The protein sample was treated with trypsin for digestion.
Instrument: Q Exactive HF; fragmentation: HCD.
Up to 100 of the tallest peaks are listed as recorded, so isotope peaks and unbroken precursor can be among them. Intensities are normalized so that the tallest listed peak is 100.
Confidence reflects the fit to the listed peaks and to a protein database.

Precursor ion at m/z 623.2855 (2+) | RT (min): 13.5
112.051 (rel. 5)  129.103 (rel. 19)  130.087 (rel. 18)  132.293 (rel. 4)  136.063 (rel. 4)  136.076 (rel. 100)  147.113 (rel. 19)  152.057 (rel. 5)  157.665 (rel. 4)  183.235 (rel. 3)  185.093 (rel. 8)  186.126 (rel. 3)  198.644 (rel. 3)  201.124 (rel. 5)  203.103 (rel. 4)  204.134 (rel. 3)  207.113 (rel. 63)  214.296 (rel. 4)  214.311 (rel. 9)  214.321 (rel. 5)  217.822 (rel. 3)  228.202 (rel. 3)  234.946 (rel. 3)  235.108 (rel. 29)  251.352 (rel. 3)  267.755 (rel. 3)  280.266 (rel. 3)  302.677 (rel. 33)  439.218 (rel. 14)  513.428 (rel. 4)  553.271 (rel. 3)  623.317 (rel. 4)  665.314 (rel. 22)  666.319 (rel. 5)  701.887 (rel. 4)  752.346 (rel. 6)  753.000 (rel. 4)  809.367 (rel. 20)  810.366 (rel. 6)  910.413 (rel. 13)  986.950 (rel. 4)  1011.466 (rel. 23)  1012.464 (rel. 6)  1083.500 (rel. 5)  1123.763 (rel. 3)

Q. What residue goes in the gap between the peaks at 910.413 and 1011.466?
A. Taking the difference yields 101.053, in agreement with threonine (T), residue mass 101.048.

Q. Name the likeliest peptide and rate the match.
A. YATTGSPEYEK
Certainty: almost certain, 99%

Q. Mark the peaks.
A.
| m/z | ion |
|---|---|
| 136.076 | imm. Y |
| 207.113 | a2+ |
| 235.108 | b2+ |
| 1011.466 | y9+ |
| 665.314 | y5+ |
| 809.367 | y7+ |
| 147.113 | y1+ |
| 129.103 | y1-H2O+ |
| 130.087 | y1-NH3+ |
| 439.218 | y3+ |
| 910.413 | y8+ |
| 185.093 | int. SP |
| 810.366 | y7+ isotope |
| 1012.464 | y9+ isotope |
| 752.346 | y6+ |
| 666.319 | y5+ isotope |
| 203.103 | int. TT |